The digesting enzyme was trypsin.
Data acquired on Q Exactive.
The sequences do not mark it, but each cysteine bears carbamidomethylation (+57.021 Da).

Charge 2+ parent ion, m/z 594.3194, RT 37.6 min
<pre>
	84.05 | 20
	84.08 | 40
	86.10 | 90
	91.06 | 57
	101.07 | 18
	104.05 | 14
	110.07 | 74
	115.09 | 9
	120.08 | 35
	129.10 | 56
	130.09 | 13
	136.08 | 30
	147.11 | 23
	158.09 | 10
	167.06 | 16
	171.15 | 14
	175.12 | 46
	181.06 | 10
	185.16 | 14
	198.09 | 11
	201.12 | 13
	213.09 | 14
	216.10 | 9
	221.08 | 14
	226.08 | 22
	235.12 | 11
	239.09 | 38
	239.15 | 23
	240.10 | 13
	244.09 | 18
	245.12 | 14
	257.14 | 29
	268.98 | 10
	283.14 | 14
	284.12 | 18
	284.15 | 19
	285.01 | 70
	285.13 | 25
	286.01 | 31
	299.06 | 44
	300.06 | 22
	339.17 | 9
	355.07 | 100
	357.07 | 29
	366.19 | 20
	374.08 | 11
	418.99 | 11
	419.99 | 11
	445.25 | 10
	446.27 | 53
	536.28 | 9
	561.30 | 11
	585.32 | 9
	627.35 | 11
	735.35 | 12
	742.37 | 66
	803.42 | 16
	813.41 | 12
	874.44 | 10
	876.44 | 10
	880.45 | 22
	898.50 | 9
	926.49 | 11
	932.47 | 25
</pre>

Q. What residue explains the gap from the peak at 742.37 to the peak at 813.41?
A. The gap amounts to 71.04; the matching residue is alanine (A) at residue mass 71.04.

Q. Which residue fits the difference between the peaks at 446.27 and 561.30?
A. The step is 115.03; aspartate (D) has residue mass 115.03 and matches it.

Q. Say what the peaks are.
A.
y1 +R 175.12
y4 +ALS 446.27
y5 +D 561.30
y7 +LE 803.42
y8 +E 932.47
b5 627.35
b6 +D 742.37
b7 +A 813.41
b8 +L 926.49
y1-NH3 158.09
y2-NH3 245.12
y9-NH3++ 536.28
b2-NH3 239.15
a8 898.50
precursor-H2O++ 585.32
immonium E-H2O 84.05
immonium L/I 86.10

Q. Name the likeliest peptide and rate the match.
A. VRELEDALSR
Conf.: highly likely, 90%

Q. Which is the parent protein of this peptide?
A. Lamin A/C (LOC127367327, A0A8C4EMZ1), residues 316 to 325.

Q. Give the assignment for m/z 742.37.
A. Peak at m/z 742.37, assigned b6: the first 6 residues (VRELED), charge 1+.